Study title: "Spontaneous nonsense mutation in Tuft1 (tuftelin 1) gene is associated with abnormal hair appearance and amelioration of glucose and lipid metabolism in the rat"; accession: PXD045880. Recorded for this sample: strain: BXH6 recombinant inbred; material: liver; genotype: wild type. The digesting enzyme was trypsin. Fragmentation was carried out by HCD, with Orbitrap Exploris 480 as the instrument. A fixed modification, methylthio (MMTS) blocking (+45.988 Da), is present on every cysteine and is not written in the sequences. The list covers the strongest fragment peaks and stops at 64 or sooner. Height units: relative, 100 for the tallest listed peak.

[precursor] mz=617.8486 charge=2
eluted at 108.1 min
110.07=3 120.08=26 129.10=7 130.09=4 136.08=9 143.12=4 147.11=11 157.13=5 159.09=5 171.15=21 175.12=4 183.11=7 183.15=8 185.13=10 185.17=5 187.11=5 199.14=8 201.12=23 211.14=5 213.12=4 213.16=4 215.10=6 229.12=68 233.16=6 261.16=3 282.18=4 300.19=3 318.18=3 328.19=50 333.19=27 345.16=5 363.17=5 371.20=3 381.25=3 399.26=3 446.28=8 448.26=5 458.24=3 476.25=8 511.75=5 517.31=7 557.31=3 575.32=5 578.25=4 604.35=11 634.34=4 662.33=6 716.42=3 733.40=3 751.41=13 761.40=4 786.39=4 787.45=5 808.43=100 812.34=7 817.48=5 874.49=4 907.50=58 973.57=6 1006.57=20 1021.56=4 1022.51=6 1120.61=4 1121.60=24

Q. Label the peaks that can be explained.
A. 147.11 is y1 +K, 333.19 is y2 +W, 446.28 is y3 +L, 517.31 is y4 +A, 604.35 is y5 +S, 751.41 is y6 +F, 808.43 is y7 +G, 907.50 is y8 +V, 1006.57 is y9 +V, 1121.60 is y10 +D, 229.12 is b2 +ID, 328.19 is b3 +V, 129.10 is y1-H2O, 130.09 is y1-NH3, 733.40 is y6-H2O, 201.12 is a2, 300.19 is a3, 157.13 is internal AL-CO, 171.15 is internal VV-CO, 185.13 is internal AL, 187.11 is internal DV-CO, 199.14 is internal VV, 215.10 is internal DV, 363.17 is internal GFSA, 371.20 is internal DVVG, 458.24 is internal SALW, 120.08 is F immonium, 159.09 is W immonium

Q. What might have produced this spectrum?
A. IDVVGFSALWK
Confidence in the match: 99%
Not ruled out: none found

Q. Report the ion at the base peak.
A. At m/z 808.43: y7, corresponding to the last 7 residues (GFSALWK), charge 1+.

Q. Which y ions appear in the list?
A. y1, y2, y3, y4, y5, y6, y7, y8, y9 and y10.